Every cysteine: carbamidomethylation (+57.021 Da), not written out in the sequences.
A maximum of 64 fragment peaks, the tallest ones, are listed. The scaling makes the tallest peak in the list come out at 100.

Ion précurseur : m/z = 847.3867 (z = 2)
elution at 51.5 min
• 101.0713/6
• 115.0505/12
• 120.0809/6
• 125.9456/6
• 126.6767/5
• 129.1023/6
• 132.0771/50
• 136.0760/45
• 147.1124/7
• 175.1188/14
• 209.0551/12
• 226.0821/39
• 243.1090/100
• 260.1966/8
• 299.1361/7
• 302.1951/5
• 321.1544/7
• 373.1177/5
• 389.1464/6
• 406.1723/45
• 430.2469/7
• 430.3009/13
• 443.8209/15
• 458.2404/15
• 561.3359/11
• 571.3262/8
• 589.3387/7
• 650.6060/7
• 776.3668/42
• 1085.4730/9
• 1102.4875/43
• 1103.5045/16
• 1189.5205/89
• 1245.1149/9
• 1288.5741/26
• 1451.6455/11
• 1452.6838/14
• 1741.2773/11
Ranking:
1) NQYVSPNDFYQYR, very high, 99%
PTMs: none | Formula: C77H104N20O24 | Monoisotopic mass: 1692.7532 Da | Precursor error: +3.3 ppm | Explained intensity: 65% | Cleavages seen: 6 of 12 | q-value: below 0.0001 | Source protein: Uncharacterized protein (FUT82_14265, A0A0B7GWS4) | Residues: 282-294 | Residues whose order the peaks leave open: N1-Q2, P6-D8, F9-Y12
Interpreted peaks:
mz,ion
175.1188,y1
776.3668,y5
1102.4875,y8
1189.5205,y9
1288.5741,y10
1451.6455,y11
243.1090,b2
406.1723,b3
321.1544,y2-NH3
1085.4730,y8-NH3
226.0821,b2-NH3
389.1464,b3-NH3
101.0713,Imm-Q
120.0809,Imm-F
136.0760,Imm-Y

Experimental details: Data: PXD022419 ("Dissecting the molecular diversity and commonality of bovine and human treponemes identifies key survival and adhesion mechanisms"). Conditions of this sample: material: cell pellet. Enzyme used for proteolysis: trypsin. The mass spectrometer was Q Exactive.